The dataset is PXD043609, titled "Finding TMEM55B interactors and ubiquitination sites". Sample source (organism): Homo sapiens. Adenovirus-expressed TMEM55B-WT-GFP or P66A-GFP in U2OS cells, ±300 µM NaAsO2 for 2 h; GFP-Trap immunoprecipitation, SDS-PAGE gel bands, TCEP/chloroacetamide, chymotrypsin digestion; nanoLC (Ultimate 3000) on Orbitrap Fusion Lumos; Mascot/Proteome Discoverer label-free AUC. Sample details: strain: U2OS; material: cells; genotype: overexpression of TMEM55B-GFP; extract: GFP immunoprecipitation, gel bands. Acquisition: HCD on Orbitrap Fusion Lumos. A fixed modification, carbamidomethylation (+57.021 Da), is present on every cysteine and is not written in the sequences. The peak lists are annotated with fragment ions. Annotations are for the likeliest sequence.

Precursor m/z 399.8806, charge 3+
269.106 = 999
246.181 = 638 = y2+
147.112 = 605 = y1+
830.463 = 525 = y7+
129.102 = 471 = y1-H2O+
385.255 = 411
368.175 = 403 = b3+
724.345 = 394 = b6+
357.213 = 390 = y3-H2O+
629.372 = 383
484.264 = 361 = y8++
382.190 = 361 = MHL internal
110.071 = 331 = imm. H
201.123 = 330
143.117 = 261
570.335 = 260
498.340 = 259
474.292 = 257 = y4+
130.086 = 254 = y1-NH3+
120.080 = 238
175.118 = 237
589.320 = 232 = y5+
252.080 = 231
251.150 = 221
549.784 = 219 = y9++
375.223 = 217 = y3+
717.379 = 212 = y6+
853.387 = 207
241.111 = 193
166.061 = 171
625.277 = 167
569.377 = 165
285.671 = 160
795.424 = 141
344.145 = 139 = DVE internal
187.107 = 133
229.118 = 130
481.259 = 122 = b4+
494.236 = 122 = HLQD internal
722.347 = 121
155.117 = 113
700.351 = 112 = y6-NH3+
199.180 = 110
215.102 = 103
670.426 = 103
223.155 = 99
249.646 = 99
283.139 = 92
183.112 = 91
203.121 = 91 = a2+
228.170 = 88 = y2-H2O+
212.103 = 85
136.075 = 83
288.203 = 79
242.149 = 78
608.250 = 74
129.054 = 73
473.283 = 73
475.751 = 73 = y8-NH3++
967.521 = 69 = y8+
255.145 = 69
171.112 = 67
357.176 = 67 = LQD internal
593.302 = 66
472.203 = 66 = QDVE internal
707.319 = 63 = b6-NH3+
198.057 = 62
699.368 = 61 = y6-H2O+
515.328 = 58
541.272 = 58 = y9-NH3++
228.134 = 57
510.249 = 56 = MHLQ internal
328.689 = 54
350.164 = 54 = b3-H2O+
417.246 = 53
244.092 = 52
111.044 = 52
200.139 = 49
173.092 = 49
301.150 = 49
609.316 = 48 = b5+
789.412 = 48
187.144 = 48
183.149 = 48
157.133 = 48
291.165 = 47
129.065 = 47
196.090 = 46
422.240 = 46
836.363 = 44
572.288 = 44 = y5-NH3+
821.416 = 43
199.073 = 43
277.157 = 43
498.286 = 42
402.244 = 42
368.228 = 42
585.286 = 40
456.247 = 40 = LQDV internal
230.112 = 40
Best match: VMHLQDVEVK, 0.99
Modifications: none
Calculated mass: 1196.6223 Da
Precursor error: -2.0 ppm
Matched intensity: 47%
Cleavages seen: 9 of 9
Precursor neutral mass: 1196.620 Da
Residues the ladder does not order: none